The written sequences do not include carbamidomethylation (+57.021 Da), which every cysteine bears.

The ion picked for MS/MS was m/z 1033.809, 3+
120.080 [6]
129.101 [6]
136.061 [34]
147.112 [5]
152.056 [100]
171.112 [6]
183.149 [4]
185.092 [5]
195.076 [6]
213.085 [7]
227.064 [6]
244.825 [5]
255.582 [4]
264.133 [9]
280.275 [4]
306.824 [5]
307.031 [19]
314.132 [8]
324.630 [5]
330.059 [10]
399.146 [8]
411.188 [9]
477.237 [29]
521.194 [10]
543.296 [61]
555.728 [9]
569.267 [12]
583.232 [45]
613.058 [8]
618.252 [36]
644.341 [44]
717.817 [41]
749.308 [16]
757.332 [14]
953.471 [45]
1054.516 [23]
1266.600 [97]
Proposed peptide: PSPEGDPS[+79.9663]PPPPPMSALVPDTPPDTPPAMK
Estimated confidence: probable
PTMs: phosphorylation on S8; Chemical formula: C134H208N31O47PS2; Cleavages seen: 9 of 29; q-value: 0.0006; Source protein: MAP7 domain-containing protein 1 (MAP7D1, Q3KQU3)
Interpreted peaks: 147.112 [y1], 543.296 [y5], 644.341 [y6], 953.471 [y9], 477.237 [y9^2+], 1054.516 [y10], 1266.600 [y12], 185.092 [b2], 411.188 [b4], 583.232 [b6], 129.101 [y1-H2O], 264.133 [b3-H2O], 749.308 [b8-H3PO4], 213.085 [internal DP], 314.132 [internal SPE]

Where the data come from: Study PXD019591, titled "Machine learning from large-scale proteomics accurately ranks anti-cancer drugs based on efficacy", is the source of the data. Derived from Homo sapiens. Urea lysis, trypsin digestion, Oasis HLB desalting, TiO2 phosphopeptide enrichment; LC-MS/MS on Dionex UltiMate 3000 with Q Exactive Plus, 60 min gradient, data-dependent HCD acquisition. The sample: material: cancer cell line. Protein digestion was performed with trypsin. The data come from Q Exactive Plus.